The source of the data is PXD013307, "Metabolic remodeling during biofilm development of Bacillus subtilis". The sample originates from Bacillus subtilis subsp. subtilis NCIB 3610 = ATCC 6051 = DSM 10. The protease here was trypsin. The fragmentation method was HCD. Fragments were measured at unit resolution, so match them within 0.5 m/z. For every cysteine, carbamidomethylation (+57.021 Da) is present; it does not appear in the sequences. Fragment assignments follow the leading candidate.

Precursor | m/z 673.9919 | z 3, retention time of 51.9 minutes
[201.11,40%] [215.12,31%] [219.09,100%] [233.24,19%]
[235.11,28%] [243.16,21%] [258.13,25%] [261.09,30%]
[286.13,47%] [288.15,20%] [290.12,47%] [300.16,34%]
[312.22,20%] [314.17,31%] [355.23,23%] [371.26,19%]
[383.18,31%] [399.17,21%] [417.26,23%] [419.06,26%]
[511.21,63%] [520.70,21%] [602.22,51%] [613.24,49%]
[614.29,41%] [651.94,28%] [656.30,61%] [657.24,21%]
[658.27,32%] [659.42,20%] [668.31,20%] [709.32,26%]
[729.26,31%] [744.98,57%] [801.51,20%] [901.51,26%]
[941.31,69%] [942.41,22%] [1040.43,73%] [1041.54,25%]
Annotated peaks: 219.09 b2+; 290.12 b3+; 312.22 y2+; 383.18 y3+; 419.06 b4+; 511.21 y5+; 520.70 y10++; 602.22 y11++; 651.94 y12++; 658.27 y6+; 668.31 precursor-H2O+++; 709.32 y13++; 729.26 y7+; 744.98 y14++; 801.51 y15++; 901.51 y17++; 941.31 y9+; 942.41 y9+ M+1; 1040.43 y10+; 1041.54 y10+ M+1
Proposed peptides:
1) AFAELADVYVN[Ammonia-loss]DAFGAAHR, 70%
Precursor neutral mass: 2018.954 Da